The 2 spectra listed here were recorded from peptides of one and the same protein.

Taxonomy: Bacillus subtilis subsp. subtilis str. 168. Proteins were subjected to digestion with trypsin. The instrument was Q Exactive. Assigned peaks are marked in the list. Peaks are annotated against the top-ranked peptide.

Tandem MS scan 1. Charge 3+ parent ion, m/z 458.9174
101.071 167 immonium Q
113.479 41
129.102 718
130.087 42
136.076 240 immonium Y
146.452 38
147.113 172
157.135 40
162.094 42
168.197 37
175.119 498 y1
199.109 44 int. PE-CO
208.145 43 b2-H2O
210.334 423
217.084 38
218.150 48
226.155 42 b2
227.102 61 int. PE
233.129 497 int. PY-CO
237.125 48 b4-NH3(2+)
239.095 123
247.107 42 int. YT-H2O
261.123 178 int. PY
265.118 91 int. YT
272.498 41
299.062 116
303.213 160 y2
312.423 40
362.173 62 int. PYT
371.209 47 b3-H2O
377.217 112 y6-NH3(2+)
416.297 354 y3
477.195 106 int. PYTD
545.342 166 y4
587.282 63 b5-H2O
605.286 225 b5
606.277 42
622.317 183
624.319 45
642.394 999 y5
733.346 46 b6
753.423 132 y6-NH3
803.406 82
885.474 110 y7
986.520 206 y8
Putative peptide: KPYTDQPEIKR
Assignment confidence: secure

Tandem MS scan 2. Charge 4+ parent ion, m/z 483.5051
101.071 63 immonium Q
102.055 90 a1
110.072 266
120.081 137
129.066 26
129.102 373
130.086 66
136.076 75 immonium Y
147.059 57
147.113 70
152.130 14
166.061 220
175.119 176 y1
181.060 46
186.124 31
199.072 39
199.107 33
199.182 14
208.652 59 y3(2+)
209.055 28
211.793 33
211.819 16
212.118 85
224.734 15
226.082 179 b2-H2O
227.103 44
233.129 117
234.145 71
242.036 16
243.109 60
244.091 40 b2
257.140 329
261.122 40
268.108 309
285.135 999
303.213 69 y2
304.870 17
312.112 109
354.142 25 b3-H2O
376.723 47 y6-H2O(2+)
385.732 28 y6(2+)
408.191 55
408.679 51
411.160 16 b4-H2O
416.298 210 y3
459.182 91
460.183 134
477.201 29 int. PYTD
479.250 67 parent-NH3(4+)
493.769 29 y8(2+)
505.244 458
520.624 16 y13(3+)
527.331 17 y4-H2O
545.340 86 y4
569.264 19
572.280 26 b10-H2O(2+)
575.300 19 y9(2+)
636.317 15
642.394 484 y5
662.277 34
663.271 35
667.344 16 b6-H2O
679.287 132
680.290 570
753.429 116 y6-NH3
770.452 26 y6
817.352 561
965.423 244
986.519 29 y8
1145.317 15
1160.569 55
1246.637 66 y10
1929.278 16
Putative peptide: ENQGKKPYTDQPEIKR
Assignment confidence: secure

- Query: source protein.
  Uncharacterized zinc protease YmfH (ymfH, O31766).

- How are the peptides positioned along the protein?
  ENQGKKPYTDQPEIKR (220-235), KPYTDQPEIKR (225-235).

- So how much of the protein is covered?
  Covered residues: 16/428 (4%).